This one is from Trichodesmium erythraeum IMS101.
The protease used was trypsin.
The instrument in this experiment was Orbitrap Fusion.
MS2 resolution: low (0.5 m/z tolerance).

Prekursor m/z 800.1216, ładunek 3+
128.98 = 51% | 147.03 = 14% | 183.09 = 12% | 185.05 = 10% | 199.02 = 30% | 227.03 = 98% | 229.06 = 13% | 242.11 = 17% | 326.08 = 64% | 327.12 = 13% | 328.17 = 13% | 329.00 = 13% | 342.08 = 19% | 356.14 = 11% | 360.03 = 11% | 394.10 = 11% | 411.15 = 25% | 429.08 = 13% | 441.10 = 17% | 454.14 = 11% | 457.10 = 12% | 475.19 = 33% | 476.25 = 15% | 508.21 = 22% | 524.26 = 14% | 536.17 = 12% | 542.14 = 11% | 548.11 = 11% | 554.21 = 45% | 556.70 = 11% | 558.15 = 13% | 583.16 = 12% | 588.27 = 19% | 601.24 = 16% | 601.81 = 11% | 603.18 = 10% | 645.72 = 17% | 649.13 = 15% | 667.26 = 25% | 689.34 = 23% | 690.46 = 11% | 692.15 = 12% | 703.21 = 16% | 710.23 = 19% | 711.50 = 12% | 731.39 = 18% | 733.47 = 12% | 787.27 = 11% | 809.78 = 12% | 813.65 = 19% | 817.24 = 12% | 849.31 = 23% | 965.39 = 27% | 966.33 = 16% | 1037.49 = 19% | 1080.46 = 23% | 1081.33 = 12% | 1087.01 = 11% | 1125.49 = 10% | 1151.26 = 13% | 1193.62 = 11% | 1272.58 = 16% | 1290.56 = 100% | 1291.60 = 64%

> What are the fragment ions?
ion	m/z
y(1)	147.03
y(5)	475.19
y(6)	588.27
y(7)	689.34
y(9)	965.39
y(10)	1080.46
y(11)	1193.62
y(12)	1290.56
y(12)^2+	645.72
y(15)^2+	809.78
y(19)^2+	1037.49
y(20)^2+	1087.01
y(21)^2+	1151.26
b(2)	227.03
b(3)	326.08
b(5)	554.21
b(6)	667.26
b(11)^2+	603.18
y(1)-H2O	128.98
y(2)-H2O	242.11
y(12)-H2O	1272.58
b(5)-H2O	536.17
b(8)-H2O	849.31
a(2)	199.02
a(4)	411.15
y(7) isotope	690.46
y(9) isotope	966.33
y(10) isotope	1081.33
y(12) isotope	1291.60

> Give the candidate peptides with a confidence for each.
PEVIDLISLKPLDFETIGASIK (confidence 99%)